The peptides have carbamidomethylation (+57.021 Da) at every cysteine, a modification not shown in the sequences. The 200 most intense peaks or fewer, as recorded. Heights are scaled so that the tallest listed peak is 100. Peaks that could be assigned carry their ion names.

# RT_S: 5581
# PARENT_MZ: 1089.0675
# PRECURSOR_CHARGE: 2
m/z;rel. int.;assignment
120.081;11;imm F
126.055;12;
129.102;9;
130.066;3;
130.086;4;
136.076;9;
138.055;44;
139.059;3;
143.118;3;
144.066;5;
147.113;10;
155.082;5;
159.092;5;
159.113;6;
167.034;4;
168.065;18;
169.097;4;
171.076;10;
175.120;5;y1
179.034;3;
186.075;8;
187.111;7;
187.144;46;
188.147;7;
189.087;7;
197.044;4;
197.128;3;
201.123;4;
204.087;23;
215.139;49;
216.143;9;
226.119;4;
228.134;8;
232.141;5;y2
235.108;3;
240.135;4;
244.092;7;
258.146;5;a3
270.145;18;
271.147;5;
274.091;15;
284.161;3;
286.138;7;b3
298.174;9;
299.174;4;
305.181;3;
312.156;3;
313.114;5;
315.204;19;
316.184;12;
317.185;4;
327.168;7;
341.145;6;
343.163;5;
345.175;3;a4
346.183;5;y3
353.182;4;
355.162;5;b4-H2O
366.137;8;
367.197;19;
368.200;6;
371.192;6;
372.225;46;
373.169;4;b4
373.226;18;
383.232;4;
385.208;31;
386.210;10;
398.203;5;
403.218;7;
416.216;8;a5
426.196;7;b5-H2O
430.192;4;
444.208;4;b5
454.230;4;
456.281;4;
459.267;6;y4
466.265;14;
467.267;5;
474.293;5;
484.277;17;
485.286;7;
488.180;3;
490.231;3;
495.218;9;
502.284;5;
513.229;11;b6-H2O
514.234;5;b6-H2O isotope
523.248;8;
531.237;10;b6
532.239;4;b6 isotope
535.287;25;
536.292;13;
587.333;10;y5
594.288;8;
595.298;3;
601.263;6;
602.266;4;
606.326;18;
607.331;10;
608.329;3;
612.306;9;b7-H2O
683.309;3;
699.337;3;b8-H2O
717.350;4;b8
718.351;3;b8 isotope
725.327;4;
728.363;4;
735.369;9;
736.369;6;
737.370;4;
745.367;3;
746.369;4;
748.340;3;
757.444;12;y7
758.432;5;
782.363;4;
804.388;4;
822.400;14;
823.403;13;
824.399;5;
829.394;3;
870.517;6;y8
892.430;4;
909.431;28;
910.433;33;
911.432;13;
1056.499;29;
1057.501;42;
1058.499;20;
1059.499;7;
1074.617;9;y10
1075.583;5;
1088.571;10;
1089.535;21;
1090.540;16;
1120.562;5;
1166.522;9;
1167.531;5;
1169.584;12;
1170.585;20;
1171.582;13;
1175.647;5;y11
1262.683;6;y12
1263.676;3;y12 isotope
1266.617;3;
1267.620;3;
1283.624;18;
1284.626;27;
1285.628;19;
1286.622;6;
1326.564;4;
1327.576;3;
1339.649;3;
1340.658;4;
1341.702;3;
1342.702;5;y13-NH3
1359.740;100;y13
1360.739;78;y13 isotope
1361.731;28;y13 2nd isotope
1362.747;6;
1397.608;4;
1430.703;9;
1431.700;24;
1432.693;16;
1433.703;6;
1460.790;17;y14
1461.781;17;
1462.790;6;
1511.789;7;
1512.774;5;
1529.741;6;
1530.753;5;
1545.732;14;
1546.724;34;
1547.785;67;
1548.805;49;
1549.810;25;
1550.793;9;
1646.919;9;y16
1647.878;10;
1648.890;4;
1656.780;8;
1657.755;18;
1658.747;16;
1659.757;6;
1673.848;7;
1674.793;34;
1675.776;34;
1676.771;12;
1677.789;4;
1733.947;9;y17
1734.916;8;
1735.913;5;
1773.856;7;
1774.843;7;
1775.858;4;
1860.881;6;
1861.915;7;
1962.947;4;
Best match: DGISASVSTPSTGFLGLQLNGR (confidence 99%)
Theoretical neutral mass: 2176.1124 Da; Mass error: +3.7 ppm; Share of listed intensity explained: 19%; Bonds covered: 16 of 21; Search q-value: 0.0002; Protein's organism: Dicentrarchus labrax; Neutral mass: 2176.120 Da
Probable co-eluting peptide: TLTSVQDFNLFSSEAYGPAK (2+), giving 147.113 (y1); 215.139 (b2); 315.204 (y3); 372.225 (y4); 403.218 (b4); 502.284 (b5); 535.287 (y5); 606.326 (y6); 735.369 (y7); 822.400 (y8); 909.431 (y9); 1056.499 (y10); 1169.584 (y11); 1283.624 (y12); 1430.703 (y13); 1545.732 (y14)

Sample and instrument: Taxonomy: Dicentrarchus labrax. Conditions of this sample: material: blood serum. Digested with trypsin. Measurements were performed with Orbitrap Exploris 480 as the instrument.